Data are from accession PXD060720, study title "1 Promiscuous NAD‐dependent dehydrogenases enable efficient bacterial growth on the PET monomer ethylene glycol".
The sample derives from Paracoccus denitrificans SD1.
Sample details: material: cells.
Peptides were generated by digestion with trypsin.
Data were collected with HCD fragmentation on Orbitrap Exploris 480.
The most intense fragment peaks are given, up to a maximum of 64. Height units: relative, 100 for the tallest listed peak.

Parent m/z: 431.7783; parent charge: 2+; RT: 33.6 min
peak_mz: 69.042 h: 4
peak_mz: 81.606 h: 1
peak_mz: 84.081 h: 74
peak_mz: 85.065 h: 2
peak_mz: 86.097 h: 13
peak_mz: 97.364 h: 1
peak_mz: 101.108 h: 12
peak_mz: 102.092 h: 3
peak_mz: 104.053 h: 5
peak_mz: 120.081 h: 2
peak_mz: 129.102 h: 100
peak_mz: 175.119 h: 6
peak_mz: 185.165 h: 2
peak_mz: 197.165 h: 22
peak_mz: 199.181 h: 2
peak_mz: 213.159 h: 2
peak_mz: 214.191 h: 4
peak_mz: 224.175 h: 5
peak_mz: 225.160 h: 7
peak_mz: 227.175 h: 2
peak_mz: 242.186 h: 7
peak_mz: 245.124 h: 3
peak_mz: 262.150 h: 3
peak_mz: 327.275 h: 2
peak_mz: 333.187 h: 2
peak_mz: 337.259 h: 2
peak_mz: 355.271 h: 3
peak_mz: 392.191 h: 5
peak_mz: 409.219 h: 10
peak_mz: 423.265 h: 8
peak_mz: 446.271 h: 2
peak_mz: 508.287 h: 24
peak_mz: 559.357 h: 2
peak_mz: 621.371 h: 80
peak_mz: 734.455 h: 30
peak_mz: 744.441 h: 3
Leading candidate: KIIVFSR
Estimated probability: 0.99
Mods: none
Formula: C41H71N11O9
Mass error: -1.8 ppm
Cleavages seen: 6 of 6
Order not fixed by the main ion series: none
Interpreted peaks: 175.119 [y1], 262.150 [y2], 409.219 [y3], 508.287 [y4], 621.371 [y5], 734.455 [y6], 242.186 [b2], 355.271 [b3], 245.124 [y2-NH3], 392.191 [y3-NH3], 224.175 [b2-H2O], 225.160 [b2-NH3], 337.259 [b3-H2O], 101.108 [a1], 214.191 [a2], 327.275 [a3], 423.265 [prec-NH3(2+)], 185.165 [internal IV-CO], 199.181 [internal II-CO], 213.159 [internal IV], 227.175 [internal II], 84.081 [imm(K-NH3)], 86.097 [imm(L/I)], 120.081 [imm(F)]